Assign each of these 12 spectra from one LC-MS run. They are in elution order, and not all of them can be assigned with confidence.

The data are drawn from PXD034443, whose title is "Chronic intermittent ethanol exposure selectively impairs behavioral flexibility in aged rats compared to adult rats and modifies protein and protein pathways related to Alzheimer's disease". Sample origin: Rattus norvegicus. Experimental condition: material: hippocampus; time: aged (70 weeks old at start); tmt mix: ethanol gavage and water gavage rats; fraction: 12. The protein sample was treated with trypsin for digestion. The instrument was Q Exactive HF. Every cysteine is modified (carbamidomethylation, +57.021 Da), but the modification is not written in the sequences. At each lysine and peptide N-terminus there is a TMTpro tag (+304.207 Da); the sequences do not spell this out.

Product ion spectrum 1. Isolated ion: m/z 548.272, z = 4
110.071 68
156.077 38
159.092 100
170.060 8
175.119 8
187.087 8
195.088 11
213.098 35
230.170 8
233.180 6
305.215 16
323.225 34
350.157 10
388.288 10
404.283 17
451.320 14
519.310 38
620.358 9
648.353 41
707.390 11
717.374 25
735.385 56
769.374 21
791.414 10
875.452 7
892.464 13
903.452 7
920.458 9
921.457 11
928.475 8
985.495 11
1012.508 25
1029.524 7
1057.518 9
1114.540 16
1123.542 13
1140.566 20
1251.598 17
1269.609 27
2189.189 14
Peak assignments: y1 at 156.077; y2 at 213.098; y3 at 350.157; y8 at 769.374; y10 at 1012.508; y11 at 1140.566; y12 at 1269.609; b1 at 404.283; b2 at 519.310; b3 at 648.353; b4 at 735.385; b5 at 921.457; y2-H2O at 195.088; y11-NH3 at 1123.542; y12-H2O at 1251.598; b4-H2O at 717.374; b5-H2O at 903.452; a3 at 620.358; a4 at 707.390; immonium H at 110.071; immonium W at 159.092; intact tag at 305.215
Candidates:
- VDESWEQSRPPGPAHGH | 99%

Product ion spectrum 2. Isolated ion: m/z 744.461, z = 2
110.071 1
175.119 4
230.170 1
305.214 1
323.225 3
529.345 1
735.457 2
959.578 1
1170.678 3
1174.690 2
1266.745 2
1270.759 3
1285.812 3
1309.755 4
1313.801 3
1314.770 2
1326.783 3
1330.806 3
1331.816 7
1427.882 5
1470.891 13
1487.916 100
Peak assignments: y1 at 175.119; y4 at 529.345; b3 at 959.578; b6 at 1313.801; a6 at 1285.812; p-H2O 2+ at 735.457; p at 1487.916; intact tag at 305.214
Candidates:
- KAELLQR plus a sodium ion in place of a proton (+21.982 Da), site not determined | 35%
- something unlisted | 65%

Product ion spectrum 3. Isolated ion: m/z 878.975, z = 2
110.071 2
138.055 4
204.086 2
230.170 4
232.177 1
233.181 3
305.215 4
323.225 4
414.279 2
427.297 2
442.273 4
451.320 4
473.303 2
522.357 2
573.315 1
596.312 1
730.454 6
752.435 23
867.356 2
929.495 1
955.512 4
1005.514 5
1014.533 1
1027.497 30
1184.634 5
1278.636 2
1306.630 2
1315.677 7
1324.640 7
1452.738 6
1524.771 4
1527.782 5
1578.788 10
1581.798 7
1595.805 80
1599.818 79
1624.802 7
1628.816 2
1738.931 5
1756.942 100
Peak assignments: y1 at 451.320; y2 at 522.357; y4 at 730.454; y6 at 1014.533; y8 at 1184.634; y9 at 1315.677; b1 at 442.273; b2 at 573.315; b6 at 1027.497; b9 at 1306.630; a1 at 414.279; a9 at 1278.636; p at 1756.942; immonium H at 110.071; intact tag at 305.215
Candidates:
- HMGLFDHAAK with a sodium ion in place of a proton (+21.982 Da); the site is not settled | 40%
- something unlisted | 60%

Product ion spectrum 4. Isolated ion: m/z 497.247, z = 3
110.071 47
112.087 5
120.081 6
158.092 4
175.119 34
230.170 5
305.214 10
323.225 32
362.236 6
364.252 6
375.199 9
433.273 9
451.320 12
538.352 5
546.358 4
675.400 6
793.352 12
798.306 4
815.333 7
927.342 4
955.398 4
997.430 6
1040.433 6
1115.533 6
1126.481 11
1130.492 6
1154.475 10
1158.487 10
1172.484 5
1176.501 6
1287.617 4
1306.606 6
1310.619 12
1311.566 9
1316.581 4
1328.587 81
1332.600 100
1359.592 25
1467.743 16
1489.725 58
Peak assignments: y1 at 175.119; y3 at 375.199; y7 at 793.352; b1 at 433.273; b2 at 546.358; b7 at 1115.533; y1-NH3 at 158.092; y8-NH3 at 927.342; y9-NH3 at 1040.433; p at 1489.725; immonium R-NH3 at 112.087; intact tag at 305.214
Candidates:
- QLEMSAEAER and a sodium ion in place of a proton (+21.982 Da), position not fixed by the fragments | 40%
- something unlisted | 60%

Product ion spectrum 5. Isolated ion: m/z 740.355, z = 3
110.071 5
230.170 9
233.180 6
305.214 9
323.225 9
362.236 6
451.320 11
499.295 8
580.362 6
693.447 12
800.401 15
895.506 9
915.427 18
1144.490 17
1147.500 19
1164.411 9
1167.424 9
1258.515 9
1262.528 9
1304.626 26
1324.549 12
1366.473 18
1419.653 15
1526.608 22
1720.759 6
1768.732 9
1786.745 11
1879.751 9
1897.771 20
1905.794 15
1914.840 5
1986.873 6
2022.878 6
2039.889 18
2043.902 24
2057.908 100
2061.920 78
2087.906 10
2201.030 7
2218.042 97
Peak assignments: no ion series assigned
Candidates: not identified

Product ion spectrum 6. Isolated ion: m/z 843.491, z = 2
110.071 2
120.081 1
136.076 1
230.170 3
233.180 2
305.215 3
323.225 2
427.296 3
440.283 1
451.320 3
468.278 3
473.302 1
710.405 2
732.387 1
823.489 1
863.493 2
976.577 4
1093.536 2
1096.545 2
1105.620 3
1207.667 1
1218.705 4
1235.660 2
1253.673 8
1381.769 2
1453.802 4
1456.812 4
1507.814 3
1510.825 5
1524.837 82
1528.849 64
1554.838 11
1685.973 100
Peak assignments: no ion series assigned
Candidates: unassigned

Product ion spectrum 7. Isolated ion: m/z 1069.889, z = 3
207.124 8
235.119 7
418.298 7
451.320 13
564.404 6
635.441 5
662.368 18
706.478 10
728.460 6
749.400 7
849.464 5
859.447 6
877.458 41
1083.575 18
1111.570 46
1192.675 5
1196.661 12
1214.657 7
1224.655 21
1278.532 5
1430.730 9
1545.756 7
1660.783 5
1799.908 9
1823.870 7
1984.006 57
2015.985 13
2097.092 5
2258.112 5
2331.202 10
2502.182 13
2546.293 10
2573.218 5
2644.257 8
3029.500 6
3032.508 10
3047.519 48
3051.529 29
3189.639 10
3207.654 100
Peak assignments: y1 at 451.320; y2 at 564.404; y3 at 635.441; y4 at 706.478; y8 at 1192.675; y10 at 1430.730; y11 at 1545.756; y12 at 1660.783; y15 at 1984.006; y16 at 2097.092; y18 at 2331.202; y20 at 2546.293; b1 at 418.298; b3 at 662.368; b4 at 749.400; b5 at 877.458; b7 at 1111.570; b8 at 1224.655; b15 at 2015.985; b17 at 2258.112; b19 at 2502.182; b20 at 2573.218; b21 at 2644.257; b5-H2O at 859.447; a5 at 849.464; a7 at 1083.575; a8 at 1196.661; p at 3207.654; int(PH-CO) at 207.124; int(PH) at 235.119
Candidates:
- IEDSQPHIPLIDDTDLEEDAALK, carrying a sodium ion in place of a proton (+21.982 Da) at an undetermined site | 90%

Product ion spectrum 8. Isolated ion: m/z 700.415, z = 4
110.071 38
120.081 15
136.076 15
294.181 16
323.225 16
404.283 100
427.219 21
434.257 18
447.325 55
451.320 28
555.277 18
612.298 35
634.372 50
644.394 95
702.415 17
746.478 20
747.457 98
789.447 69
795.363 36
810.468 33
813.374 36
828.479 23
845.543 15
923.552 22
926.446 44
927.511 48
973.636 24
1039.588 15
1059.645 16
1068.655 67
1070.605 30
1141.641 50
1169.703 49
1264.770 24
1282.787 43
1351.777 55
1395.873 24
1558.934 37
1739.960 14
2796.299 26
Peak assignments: b3 at 634.372; b4 at 747.457; y8-NH3 at 1068.655; immonium H at 110.071
Candidates:
- LSEIPLTLHSVSELVRLCLRR picked at isotope +3 | 60%
- something unlisted | 40%

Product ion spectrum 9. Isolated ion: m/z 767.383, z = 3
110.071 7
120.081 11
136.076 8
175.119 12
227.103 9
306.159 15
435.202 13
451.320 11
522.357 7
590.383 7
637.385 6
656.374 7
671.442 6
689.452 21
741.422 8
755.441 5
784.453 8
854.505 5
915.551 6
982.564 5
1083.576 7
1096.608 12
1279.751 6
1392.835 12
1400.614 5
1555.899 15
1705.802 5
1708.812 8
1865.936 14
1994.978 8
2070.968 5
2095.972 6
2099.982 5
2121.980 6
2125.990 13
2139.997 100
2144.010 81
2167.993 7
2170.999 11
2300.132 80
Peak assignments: y1 at 175.119; y2 at 306.159; y3 at 435.202; b3 at 656.374; b4 at 755.441; b14 at 1865.936; b15 at 1994.978; y12-NH3 at 1400.614; p at 2300.132; immonium F at 120.081
Candidates:
- GFFVQPTVFSNVTDEMR, carrying a sodium ion in place of a proton (+21.982 Da) at an undetermined site | 40%
- something unlisted | 60%

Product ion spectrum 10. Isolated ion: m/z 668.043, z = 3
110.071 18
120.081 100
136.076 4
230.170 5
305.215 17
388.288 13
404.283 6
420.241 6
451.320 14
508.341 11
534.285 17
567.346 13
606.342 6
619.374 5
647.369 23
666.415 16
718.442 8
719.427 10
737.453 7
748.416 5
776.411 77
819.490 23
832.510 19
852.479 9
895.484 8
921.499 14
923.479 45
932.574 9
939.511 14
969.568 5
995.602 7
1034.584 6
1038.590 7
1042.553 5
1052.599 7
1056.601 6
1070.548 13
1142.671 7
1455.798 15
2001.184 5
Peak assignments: y1 at 451.320; y2 at 508.341; y4 at 718.442; y5 at 819.490; y6 at 932.574; b1 at 420.241; b2 at 534.285; b3 at 647.369; b4 at 776.411; b5 at 923.479; b6 at 1070.548; a3 at 619.374; a4 at 748.416; a5 at 895.484; a6 at 1042.553; immonium F at 120.081; intact tag at 305.215
Candidates:
- DNLEFFLTN[Ammonia-loss]LGK | 75%
- something unlisted | 25%

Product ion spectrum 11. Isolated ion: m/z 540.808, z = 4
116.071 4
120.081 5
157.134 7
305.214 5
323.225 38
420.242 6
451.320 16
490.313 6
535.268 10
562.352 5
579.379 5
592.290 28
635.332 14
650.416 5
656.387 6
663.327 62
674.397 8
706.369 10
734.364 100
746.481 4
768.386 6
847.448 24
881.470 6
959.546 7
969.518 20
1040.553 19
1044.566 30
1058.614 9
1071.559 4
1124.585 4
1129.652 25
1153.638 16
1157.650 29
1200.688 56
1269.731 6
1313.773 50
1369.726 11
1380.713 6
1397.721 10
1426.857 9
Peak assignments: no ion series assigned
Candidates: none found

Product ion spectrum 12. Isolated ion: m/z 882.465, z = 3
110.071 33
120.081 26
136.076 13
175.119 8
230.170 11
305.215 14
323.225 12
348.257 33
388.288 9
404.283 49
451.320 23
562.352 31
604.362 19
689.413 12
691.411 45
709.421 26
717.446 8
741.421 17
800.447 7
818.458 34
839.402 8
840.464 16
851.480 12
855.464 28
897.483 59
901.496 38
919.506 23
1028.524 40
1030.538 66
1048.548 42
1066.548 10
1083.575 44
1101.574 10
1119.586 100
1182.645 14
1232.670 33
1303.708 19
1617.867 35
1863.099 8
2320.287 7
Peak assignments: y1 at 451.320; y2 at 562.352; y3 at 709.421; y4 at 840.464; y5 at 897.483; y6 at 1028.524; b1 at 404.283; b4 at 689.413; b5 at 818.458; b6 at 919.506; b7 at 1048.548; b8 at 1119.586; b9 at 1232.670; b10 at 1303.708; b13 at 1617.867; y3-H2O at 691.411; b5-H2O at 800.447; b6-H2O at 901.496; b7-H2O at 1030.538; b8-H2O at 1101.574; immonium F at 120.081; intact tag at 305.215
Candidates:
- VPSTETEALASNLMGMFE[Dehydrated]K | 90%